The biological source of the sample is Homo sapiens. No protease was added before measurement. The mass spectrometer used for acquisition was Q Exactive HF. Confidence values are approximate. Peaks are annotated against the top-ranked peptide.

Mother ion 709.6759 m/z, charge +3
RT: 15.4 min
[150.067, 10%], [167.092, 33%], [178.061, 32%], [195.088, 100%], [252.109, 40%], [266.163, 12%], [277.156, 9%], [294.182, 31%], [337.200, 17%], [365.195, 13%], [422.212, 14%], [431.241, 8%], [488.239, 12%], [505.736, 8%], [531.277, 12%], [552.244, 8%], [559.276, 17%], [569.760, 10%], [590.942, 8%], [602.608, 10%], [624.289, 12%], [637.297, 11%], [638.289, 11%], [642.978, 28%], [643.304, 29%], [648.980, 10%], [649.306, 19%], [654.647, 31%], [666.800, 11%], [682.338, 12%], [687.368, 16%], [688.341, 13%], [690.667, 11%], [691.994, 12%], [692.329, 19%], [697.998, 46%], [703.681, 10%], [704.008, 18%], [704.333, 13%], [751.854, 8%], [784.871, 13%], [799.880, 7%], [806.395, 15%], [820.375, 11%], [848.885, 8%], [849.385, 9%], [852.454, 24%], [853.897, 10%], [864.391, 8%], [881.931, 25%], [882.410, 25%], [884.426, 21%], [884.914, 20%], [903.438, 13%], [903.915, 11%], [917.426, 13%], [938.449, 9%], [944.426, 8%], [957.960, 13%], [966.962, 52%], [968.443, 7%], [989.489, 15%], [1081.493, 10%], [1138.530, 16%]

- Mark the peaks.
  167.09: a2; 195.09: b2; 252.11: b3; 266.16: internal HK; 277.16: y2-NH3; 294.18: y2; 337.20: a4; 365.20: b4; 422.21: b5; 431.24: y3; 505.74: b10^2; 531.28: a6; 559.28: b6; 569.76: b11^2; 638.29: b12^2; 666.80: b13^2; 682.34: y6; 690.67: y19^3; 703.68: precursor-H2O^3; 704.01: precursor-NH3^3; 704.33: precursor-NH3^3 isotope; 751.85: b15^2; 784.87: y14^2; 820.38: b16^2; 848.89: b17^2; 849.39: b17^2 isotope; 852.45: y8; 864.39: b9-H2O; 881.93: y16^2; 882.41: b9; 917.43: b18^2; 938.45: y17^2; 957.96: y18-H2O^2; 966.96: y18^2; 989.49: y9; 1138.53: b11

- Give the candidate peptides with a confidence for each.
  GHGLGHGHEQQHGLGHGHKF (0.99)